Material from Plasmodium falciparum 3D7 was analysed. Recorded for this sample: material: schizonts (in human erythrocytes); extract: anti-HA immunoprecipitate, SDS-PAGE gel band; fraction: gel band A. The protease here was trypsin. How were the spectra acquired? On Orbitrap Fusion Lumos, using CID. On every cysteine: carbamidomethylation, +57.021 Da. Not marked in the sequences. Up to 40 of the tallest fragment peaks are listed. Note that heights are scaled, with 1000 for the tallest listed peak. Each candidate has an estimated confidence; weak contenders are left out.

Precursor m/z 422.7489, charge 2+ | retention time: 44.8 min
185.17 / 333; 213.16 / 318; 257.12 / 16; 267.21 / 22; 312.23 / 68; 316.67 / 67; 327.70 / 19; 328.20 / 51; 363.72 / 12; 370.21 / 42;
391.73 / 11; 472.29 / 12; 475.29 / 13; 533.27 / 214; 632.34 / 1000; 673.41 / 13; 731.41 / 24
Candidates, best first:
1. LVVYITH | 99%
Modified residues: none
Molecular formula: C41H65N9O10
Mass error: -2.6 ppm
Explained intensity: 94%
Backbone bonds with an ion: 5 of 6
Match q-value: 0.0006
Species: Plasmodium falciparum
Order not shown by the fragments: T6-H7
Assigned peaks: 632.34: y5, 185.17: a2, 213.16: b2, 533.27: y4, 312.23: b3, 316.67: y5^2, 370.21: y3, 731.41: y6, 257.12: y2, 475.29: b4